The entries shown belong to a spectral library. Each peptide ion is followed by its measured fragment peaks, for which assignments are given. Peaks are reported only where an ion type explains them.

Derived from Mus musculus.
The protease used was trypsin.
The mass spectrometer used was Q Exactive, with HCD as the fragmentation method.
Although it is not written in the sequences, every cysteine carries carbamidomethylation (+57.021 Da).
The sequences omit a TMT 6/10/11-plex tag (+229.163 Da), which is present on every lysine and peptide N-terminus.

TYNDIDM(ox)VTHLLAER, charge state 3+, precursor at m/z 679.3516
110.072 76 immonium H
112.087 7 immonium R-NH3
136.076 16 immonium Y
158.093 11 y1-NH3
175.119 56 y1
201.124 9 internal VT
223.156 12 internal HL-CO
229.119 8 internal DI
230.171 51 intact tag
239.114 18 internal TH
251.151 21 internal HL
263.070 7 internal DM(ox)
331.218 22 b1
352.198 12 internal THL
369.717 13 y6^2
375.199 16 y3
466.288 6 a2
488.284 41 y4
494.282 21 b2
601.368 51 y5
608.325 20 b3
723.352 100 b4
738.427 28 y6
836.441 10 b5
839.475 34 y7
938.543 7 y8
951.463 48 b6
1034.501 11 b7-CH4SO
Posterior probability: 99%

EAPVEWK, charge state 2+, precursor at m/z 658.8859
230.170 100 intact tag
326.171 6 internal PVE
331.218 29 a1
359.213 63 b1
376.276 39 y1
402.256 16 a2
430.250 36 b2
527.304 6 b3
562.356 31 y2
598.377 6 a4
626.372 9 b4
691.398 15 y3
755.414 16 b5
887.520 28 y5
958.558 10 y6
Posterior probability: 99%

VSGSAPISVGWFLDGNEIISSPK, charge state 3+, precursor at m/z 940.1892
120.081 17 immonium F
159.092 34 immonium W
216.114 4 internal GW-CO
230.171 28 intact tag
244.108 8 internal GW
280.166 9 internal PIS-H2O
298.176 3 internal PIS
301.244 3 a1
329.239 6 b1
376.276 30 y1
416.141 3 internal DGNE
473.298 3 b3
473.329 100 y2
532.331 4 a4
542.351 3 y3-H2O
560.324 13 b4
560.362 15 y3
603.368 8 a5
613.351 7 b5-H2O
631.362 38 b5
647.393 30 y4
760.478 17 y5
841.500 13 b7
873.561 5 y6
910.522 7 b8-H2O
928.534 7 b8
1027.602 3 b9
1084.623 9 b10
Posterior probability: 99%

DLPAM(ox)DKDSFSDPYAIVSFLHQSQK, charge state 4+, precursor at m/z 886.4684
110.072 69 immonium H
120.081 35 immonium F
230.170 69 intact tag
233.129 32 internal PY-CO
251.150 13 internal LH
261.124 19 internal PY
266.125 18 internal HQ
332.161 27 internal PYA
345.197 76 b1
376.276 49 y1
428.746 25 y5^2
430.287 17 a2
458.282 47 b2
504.335 26 y2
591.367 100 y3
626.371 13 b4
680.862 14 b8^2
681.364 14 b8^2 M+1
701.416 16 y4-H2O
702.399 29 y4-NH3
719.425 61 y4
824.436 18 b6-CH4SO
856.484 56 y5
889.937 13 b12-H2O^2
898.943 68 b12^2
969.569 16 y6
1064.524 15 b15^2
1065.022 25 b15^2 M+1
1203.672 14 y8
Posterior probability: 99%

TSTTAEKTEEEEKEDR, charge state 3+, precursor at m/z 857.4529
158.093 9 y1-NH3
175.119 100 y1
230.171 75 intact tag
290.146 26 y2
303.223 10 a1
331.218 22 b1
418.249 8 b2
519.300 8 b3
602.335 8 b4-H2O
620.346 10 b4
704.389 8 b9^2
776.451 11 y4
820.426 14 b6
851.450 23 precursor-H2O^3
875.967 12 y10^2
1120.561 17 y15^2
1198.613 33 b15^2
Posterior probability: 99%